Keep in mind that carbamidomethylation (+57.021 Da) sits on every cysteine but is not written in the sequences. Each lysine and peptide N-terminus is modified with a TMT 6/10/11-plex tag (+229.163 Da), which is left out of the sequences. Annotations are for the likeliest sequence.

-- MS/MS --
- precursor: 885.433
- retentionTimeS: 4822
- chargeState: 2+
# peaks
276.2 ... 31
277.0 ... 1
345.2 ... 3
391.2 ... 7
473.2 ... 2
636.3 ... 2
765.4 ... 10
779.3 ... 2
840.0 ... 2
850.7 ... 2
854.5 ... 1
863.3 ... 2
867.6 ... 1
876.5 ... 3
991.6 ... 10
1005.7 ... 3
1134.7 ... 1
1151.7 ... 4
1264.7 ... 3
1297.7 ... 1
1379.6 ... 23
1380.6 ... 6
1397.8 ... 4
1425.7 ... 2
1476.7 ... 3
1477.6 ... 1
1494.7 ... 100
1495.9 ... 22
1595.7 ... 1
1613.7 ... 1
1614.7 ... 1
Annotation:
y2 276.2
b1 345.2
y3 391.2
b3 636.3
b4 765.4
y6 779.3
precursor-H2O(2+) 876.5
b6 991.6
y8 1005.7
b7 1151.7
b8 1264.7
y10 1297.7
b9 1379.6
b9 iso1 1380.6
y11 1425.7
b10-H2O 1476.7
b10-H2O iso1 1477.6
b10 1494.7
b10 iso1 1495.9
b11 1595.7
Leading candidate: DQYELLCLDN[Deamidated]TR
Estimated confidence: confident
Mods: deamidation on N10; Formula: C72[13C]4H121N18[15N]O27S; Monoisotopic mass: 1768.8505 Da; Matched intensity: 93%; Backbone bonds with an ion: 10 of 11; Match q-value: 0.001; Protein: Serotransferrin (TF, P02787); Residues: 240-251; Precursor neutral mass: 1768.851 Da; Order taken from the database: none

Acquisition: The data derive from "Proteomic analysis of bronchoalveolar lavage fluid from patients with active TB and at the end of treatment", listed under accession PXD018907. Taxonomy: Homo sapiens. Sample conditions: material: bronchoalveolar lavage fluid supernatant; mixed groups: active TB pretreatment and end of treatment in one TMT set; extract: albumin and IgG depleted, C18 StageTip fractionated peptides; fraction: fraction 2. Proteins were cut into peptides with trypsin. Instrument used: Orbitrap Fusion Lumos. Fragmentation used: CID. Fragment m/z values are accurate only to about 0.5.